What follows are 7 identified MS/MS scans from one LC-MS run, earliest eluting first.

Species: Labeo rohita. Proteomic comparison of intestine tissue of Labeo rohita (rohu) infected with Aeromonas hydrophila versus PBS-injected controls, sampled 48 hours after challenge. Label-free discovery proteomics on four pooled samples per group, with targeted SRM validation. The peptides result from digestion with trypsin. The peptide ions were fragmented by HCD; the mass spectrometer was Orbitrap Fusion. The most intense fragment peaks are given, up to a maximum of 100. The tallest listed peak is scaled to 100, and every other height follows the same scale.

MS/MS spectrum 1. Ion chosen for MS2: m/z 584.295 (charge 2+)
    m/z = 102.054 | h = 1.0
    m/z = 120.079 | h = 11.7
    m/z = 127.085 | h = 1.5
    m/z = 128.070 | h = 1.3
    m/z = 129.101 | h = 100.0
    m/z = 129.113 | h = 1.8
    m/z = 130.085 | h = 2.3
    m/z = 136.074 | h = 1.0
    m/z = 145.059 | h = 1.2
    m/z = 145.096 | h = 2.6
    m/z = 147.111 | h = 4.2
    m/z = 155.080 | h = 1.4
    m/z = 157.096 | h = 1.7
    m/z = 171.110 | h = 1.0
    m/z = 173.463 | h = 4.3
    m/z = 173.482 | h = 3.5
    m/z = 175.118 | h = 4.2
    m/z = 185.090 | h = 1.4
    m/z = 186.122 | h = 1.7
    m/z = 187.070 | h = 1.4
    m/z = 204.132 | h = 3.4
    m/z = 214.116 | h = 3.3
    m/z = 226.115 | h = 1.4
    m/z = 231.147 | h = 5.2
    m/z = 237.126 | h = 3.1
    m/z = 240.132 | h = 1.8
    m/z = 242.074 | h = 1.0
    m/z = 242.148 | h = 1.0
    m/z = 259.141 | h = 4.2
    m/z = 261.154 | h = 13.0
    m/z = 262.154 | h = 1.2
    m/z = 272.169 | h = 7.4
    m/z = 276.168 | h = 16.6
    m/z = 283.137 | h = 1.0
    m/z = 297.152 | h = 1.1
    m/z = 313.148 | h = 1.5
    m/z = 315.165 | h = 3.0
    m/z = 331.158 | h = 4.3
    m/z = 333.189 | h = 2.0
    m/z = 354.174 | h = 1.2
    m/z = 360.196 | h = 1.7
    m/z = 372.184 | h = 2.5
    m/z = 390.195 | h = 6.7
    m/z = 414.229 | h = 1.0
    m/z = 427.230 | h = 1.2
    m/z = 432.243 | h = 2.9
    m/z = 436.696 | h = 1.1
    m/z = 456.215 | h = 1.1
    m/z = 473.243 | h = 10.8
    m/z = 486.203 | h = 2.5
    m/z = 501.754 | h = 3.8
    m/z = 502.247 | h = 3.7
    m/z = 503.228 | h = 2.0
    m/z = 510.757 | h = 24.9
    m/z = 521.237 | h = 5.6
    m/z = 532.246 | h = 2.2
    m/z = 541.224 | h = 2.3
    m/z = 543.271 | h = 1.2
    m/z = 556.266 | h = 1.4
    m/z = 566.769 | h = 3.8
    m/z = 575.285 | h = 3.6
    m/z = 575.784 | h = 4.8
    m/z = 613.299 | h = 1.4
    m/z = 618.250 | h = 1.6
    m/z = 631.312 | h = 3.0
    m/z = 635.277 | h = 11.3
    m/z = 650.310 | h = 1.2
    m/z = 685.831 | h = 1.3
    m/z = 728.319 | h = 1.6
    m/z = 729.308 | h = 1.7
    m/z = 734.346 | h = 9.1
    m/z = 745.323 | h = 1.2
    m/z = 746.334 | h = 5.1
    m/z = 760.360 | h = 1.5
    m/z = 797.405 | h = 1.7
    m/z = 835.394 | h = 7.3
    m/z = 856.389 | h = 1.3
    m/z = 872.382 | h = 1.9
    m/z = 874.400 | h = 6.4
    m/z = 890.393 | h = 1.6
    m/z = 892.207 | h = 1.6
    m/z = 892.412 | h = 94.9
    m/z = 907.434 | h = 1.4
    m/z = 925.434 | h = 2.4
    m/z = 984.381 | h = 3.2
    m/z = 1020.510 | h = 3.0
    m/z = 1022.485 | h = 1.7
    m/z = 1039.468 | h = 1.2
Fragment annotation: 102.054 (Imm-E), 120.079 (Imm-F), 129.101 (y1-H2O), 130.085 (y1-NH3), 147.111 (y1), 186.122 (y2-H2O), 187.070 (int. EG), 204.132 (y2), 214.116 (int. VN), 259.141 (b2-NH3), 261.154 (y3), 276.168 (b2), 297.152 (int. TVN-H2O), 315.165 (int. TVN), 333.189 (b3), 372.184 (y4-H2O), 390.195 (y4), 501.754 (y10-H2O^2), 502.247 (y10-NH3^2), 503.228 (y5-H2O), 510.757 (y10^2), 521.237 (y5), 575.285 (parent-H2O^2), 575.784 (parent-NH3^2), 618.250 (y6-NH3), 635.277 (y6), 734.346 (y7), 835.394 (y8), 874.400 (y9-H2O), 890.393 (b8-NH3), 892.412 (y9), 907.434 (b8), 1020.510 (y10)
Top hit: FKGTVNMEGGK (confidence 99%)
Backbone bonds with an ion: 10 of 10

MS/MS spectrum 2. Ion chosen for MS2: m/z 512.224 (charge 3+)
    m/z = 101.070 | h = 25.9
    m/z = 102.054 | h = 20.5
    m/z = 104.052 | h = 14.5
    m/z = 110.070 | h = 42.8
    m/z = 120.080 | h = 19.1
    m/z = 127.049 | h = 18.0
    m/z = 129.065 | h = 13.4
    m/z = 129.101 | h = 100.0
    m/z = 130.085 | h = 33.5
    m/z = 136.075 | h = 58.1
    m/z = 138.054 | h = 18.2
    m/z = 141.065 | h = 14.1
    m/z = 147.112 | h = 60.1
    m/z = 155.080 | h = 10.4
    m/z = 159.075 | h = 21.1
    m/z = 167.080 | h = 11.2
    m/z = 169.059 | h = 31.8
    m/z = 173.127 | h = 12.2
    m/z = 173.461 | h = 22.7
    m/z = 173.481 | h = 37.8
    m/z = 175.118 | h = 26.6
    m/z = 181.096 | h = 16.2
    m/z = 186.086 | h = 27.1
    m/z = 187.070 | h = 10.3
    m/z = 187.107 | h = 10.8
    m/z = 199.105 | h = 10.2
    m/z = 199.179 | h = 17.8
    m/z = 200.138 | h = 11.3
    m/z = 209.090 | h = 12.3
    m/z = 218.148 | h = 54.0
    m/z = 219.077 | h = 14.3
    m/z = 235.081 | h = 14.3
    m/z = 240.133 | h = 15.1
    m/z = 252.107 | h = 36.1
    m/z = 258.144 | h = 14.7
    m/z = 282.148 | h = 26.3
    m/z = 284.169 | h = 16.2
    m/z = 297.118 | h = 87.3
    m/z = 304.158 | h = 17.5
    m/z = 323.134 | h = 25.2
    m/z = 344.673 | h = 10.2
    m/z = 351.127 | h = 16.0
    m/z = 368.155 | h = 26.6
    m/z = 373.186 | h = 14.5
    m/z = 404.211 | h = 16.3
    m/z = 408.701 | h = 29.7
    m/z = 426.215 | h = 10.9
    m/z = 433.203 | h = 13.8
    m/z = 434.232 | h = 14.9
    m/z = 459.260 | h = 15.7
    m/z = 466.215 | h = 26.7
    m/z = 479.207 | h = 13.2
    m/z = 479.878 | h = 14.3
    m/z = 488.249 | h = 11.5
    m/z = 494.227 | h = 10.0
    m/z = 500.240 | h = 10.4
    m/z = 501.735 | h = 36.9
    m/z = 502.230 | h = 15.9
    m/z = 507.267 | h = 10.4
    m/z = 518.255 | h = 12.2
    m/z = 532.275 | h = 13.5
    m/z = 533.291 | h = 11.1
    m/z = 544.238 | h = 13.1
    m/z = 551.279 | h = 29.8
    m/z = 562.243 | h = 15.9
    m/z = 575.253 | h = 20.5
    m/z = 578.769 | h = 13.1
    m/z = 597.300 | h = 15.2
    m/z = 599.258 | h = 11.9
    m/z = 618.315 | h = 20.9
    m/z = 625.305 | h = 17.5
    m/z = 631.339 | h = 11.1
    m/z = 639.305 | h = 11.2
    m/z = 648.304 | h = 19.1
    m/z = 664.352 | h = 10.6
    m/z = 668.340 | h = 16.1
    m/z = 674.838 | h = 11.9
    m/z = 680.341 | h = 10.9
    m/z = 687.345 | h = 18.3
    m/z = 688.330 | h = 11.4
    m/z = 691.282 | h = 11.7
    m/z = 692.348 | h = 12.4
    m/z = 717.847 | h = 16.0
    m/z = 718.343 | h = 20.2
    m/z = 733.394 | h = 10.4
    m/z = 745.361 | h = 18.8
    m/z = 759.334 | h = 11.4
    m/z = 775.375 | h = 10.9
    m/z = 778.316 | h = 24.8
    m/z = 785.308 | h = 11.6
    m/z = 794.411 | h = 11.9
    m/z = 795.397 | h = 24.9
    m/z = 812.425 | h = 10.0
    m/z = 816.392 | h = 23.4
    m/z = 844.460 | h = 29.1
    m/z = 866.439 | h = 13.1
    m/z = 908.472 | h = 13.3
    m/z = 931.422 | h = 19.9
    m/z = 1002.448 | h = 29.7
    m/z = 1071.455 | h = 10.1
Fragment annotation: 101.070 (a1), 102.054 (Imm-E), 104.052 (Imm-M), 129.101 (y1-H2O), 130.085 (y1-NH3), 147.112 (y1), 169.059 (b2-NH3), 186.086 (b2), 368.155 (b4-H2O), 408.701 (y7^2), 500.240 (y4-H2O), 518.255 (y4), 575.253 (y9^2), 816.392 (y7)
Top hit: QGAEWM[+15.9949]SPNQENK (confidence 90%)
Backbone bonds with an ion: 5 of 12

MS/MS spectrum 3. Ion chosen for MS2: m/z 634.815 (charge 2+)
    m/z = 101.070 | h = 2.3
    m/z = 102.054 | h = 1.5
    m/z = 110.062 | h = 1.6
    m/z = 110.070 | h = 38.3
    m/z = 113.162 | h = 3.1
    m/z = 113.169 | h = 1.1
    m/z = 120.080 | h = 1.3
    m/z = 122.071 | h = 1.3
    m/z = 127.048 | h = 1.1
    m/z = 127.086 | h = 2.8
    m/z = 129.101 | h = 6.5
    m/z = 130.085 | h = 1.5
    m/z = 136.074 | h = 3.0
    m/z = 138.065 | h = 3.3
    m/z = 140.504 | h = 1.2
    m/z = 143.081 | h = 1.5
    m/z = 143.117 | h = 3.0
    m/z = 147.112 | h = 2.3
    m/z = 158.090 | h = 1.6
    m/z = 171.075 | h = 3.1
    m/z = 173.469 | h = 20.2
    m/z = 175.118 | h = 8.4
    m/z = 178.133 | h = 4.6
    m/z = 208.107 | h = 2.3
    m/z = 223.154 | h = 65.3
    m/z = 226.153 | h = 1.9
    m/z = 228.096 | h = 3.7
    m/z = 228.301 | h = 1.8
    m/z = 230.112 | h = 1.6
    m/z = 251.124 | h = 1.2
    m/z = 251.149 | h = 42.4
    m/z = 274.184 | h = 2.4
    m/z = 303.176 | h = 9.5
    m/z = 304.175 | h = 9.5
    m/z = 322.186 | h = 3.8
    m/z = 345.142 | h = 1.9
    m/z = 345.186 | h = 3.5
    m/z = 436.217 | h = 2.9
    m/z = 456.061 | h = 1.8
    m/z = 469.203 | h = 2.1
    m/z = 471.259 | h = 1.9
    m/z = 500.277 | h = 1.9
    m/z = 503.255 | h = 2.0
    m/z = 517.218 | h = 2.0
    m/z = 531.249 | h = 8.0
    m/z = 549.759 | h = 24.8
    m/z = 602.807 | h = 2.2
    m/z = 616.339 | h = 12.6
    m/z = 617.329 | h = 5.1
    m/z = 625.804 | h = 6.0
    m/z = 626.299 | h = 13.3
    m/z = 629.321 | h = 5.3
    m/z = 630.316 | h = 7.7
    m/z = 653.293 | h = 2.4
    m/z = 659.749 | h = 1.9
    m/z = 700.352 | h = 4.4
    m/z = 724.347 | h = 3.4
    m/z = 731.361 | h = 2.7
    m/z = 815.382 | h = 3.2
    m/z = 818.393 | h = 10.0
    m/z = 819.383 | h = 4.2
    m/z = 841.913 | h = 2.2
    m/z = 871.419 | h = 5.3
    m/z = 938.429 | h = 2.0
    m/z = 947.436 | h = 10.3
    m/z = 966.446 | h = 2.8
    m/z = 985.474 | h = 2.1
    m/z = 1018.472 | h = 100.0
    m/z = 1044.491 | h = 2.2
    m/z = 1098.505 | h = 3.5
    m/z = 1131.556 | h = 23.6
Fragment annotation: 101.070 (Imm-Q), 102.054 (Imm-E), 110.070 (Imm-H), 158.090 (y1-NH3), 175.118 (y1), 223.154 (a2), 251.149 (b2), 303.176 (y2), 304.175 (b3-H2O), 322.186 (b3), 503.255 (y4), 616.339 (y5), 625.804 (parent-H2O^2), 626.299 (parent-NH3^2), 731.361 (y6), 818.393 (y7), 947.436 (y8), 966.446 (b9), 1018.472 (y9), 1131.556 (y10)
Top hit: HIAESDLAEQR (confidence 99%)
Backbone bonds with an ion: 9 of 10

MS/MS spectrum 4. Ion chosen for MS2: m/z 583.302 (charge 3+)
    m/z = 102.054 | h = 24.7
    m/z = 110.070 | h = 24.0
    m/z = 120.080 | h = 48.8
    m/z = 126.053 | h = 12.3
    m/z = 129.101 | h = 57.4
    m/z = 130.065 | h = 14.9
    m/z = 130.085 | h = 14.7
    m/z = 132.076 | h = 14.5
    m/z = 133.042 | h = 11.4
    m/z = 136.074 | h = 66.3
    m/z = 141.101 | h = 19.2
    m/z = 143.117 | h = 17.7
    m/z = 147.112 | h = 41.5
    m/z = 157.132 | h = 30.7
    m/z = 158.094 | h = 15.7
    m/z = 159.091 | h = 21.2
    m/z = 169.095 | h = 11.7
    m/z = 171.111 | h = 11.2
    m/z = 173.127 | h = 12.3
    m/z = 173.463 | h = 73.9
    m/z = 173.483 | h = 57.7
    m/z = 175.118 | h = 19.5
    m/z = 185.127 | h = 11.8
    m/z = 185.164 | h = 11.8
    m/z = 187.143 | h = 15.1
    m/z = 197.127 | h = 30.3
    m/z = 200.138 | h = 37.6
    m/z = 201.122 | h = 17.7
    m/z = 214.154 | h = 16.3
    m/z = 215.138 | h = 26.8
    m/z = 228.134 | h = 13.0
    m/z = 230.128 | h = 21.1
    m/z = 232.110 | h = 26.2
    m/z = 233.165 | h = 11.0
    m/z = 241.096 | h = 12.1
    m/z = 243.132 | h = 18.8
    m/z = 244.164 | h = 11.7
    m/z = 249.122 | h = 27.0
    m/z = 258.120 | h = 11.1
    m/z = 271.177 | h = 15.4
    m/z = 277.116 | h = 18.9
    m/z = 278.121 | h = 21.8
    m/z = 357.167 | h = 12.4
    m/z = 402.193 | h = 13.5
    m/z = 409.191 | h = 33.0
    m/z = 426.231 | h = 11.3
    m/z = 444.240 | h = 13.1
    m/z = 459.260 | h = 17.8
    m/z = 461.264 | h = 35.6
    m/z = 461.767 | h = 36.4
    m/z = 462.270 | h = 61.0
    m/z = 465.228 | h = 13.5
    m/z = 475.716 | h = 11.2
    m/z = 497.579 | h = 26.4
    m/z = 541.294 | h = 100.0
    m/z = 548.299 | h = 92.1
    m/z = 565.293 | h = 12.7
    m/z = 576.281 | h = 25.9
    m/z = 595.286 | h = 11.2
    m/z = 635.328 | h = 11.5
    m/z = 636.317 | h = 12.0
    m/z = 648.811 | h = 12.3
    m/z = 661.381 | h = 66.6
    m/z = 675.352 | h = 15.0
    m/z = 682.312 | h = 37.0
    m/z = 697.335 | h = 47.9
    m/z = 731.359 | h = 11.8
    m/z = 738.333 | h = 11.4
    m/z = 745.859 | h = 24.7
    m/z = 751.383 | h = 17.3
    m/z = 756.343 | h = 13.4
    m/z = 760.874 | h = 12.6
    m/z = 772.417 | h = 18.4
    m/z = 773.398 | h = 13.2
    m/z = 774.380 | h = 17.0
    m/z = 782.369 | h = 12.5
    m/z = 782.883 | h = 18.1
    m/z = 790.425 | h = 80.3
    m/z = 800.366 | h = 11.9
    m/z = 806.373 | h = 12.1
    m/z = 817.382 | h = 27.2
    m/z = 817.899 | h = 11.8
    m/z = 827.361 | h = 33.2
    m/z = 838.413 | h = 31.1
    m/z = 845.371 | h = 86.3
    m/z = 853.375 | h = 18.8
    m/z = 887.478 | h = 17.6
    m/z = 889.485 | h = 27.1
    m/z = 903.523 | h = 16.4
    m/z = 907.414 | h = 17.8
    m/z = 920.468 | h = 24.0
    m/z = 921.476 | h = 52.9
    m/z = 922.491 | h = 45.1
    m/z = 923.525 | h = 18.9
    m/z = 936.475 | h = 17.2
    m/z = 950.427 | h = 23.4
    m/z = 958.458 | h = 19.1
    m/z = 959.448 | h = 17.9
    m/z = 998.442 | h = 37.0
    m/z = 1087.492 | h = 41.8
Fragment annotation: 102.054 (Imm-E), 110.070 (Imm-H), 129.101 (y1-H2O), 130.085 (y1-NH3), 136.074 (Imm-Y), 147.112 (y1), 157.132 (a2), 185.127 (b2), 244.164 (a3), 402.193 (int. ISSN), 444.240 (y4-NH3), 461.264 (y4), 548.299 (y5), 595.286 (b6), 661.381 (y6), 682.312 (b7), 772.417 (y7-H2O), 773.398 (y7-NH3), 782.369 (y14^2), 790.425 (y7), 817.382 (a8), 817.899 (y15^2), 827.361 (b8-H2O), 845.371 (b8), 958.458 (b9), 1087.492 (b10)
Top hit: LASAHDSYIEISSNIK (confidence 99%)
Backbone bonds with an ion: 10 of 15

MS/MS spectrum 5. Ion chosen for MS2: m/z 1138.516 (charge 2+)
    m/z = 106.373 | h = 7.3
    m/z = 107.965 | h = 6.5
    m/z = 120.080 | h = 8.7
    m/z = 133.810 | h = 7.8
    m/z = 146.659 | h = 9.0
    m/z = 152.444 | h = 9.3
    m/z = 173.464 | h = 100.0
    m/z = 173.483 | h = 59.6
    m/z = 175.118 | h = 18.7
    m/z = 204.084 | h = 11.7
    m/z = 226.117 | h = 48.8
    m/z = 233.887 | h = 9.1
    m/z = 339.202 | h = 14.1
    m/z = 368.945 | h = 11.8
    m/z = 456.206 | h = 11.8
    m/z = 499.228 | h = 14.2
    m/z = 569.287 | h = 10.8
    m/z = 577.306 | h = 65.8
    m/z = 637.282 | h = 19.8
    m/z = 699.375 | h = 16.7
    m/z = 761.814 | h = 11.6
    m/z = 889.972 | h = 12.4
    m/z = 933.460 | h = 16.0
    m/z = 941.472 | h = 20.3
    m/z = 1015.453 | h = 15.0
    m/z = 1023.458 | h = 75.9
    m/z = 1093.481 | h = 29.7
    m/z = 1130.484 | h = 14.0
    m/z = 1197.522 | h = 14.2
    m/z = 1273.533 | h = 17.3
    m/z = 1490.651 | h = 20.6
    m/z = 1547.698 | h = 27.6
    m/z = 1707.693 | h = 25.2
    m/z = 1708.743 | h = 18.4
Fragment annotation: 120.080 (Imm-F), 175.118 (y1), 339.202 (int. PQI), 456.206 (b4), 499.228 (int. PQIC[+57.0215]), 569.287 (b5), 577.306 (y5), 933.460 (y8), 1023.458 (y18^2), 1093.481 (y9), 1490.651 (y13), 1547.698 (y14), 1707.693 (y15)
Top hit: ETPQIC[+57.0215]GPNSVC[+57.0215]NNQPGTFR (confidence 90%)
Backbone bonds with an ion: 9 of 19

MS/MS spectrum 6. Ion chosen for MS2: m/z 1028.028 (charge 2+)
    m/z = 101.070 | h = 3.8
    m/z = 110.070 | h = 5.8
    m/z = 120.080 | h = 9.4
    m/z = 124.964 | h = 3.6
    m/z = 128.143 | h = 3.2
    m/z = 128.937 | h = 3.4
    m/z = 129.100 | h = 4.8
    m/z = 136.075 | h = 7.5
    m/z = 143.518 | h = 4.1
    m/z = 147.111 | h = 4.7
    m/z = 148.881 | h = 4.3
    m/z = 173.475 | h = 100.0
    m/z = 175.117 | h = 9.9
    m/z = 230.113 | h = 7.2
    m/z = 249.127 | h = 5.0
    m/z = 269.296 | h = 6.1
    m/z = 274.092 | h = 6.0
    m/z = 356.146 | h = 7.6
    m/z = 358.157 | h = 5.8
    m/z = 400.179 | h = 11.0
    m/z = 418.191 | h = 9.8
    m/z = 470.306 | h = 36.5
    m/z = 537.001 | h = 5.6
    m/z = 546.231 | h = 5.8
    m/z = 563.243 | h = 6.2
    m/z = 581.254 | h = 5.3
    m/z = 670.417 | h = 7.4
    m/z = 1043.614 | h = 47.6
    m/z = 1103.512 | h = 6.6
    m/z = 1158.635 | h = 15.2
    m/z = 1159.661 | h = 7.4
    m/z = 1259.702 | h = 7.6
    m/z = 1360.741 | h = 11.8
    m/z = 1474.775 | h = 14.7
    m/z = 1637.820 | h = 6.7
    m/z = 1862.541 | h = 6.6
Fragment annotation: 101.070 (Imm-Q), 136.075 (Imm-Y), 175.117 (y1), 230.113 (int. TQ), 400.179 (b4-H2O), 418.191 (b4), 470.306 (y4), 563.243 (b5-H2O), 581.254 (b5), 670.417 (y6), 1043.614 (y9), 1158.635 (y10), 1259.702 (y11), 1360.741 (y12), 1474.775 (y13), 1637.820 (y14)
Top hit: STQTYNTTDPLYSIPVVR (confidence 99%)
Backbone bonds with an ion: 9 of 17

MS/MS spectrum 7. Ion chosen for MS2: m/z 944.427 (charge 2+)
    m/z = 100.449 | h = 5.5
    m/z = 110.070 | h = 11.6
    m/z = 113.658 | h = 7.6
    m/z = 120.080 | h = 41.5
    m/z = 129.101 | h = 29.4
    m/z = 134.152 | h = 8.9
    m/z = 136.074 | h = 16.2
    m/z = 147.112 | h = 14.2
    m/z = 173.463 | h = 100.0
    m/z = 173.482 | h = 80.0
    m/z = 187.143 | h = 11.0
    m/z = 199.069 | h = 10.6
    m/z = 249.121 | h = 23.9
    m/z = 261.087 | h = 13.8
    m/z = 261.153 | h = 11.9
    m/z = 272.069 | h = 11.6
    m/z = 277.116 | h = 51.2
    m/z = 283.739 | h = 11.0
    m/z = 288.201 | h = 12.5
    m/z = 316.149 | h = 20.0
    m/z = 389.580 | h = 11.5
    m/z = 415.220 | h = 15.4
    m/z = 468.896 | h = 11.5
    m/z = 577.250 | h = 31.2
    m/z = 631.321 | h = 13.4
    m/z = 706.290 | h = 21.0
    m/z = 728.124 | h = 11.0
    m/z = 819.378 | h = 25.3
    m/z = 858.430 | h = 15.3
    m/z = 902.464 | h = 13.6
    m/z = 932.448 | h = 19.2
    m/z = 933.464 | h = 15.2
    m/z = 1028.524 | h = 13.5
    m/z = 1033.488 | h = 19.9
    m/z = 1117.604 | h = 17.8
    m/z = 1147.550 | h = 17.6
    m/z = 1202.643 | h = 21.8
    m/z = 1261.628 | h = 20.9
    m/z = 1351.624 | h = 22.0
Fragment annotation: 120.080 (Imm-F), 129.101 (y1-H2O), 147.112 (y1), 249.121 (a2), 277.116 (b2), 577.250 (y5), 706.290 (y6), 819.378 (y7), 1147.550 (y10)
Top hit: FEMEGFNTLLESNNDK (confidence 90%)
Backbone bonds with an ion: 6 of 15